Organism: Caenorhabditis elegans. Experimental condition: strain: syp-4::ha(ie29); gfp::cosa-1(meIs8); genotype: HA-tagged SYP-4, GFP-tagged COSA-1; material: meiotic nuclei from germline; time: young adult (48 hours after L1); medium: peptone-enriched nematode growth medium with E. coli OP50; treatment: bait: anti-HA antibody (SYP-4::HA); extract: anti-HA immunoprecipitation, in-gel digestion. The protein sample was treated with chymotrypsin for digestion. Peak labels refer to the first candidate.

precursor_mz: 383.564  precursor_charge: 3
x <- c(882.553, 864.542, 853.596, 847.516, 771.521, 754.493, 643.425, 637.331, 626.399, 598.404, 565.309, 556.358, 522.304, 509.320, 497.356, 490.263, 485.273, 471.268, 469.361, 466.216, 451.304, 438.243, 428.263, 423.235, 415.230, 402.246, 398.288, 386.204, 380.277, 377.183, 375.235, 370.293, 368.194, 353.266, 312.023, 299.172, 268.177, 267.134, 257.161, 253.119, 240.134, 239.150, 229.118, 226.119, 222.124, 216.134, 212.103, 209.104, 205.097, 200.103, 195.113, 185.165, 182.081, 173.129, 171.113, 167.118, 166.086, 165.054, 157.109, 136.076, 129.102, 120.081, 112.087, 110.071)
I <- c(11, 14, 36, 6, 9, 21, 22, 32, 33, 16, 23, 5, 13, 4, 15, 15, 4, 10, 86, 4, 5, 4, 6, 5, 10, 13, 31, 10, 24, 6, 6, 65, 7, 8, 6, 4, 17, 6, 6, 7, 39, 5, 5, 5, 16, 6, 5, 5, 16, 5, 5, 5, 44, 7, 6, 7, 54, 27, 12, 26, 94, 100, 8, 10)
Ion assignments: y1 +F = 166.086; y2 +T = 267.134; b3 +RKL = 398.288; b4 +V = 497.356; b5 +E = 626.399; b6 +K = 754.493; b7 +Q = 882.553; y3-H2O = 377.183; b2-NH3 = 268.177; b3-H2O = 380.277; b7-H2O = 864.542; a3 = 370.293; a4 = 469.361; a5 = 598.404; int. EKQ-H2O = 368.194; int. EKQ = 386.204; int. VEKQ = 485.273; imm(R-NH3) = 112.087; imm(F) = 120.081
Sequence: RKLVEKQTF - 0.99
Chemical formula: C52H89N15O14; Monoisotopic mass: 1147.6713 Da; Intensity explained: 46%; Backbone bonds with an ion: 6 of 8; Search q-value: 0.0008; Order not fixed by the main ion series: R1-L3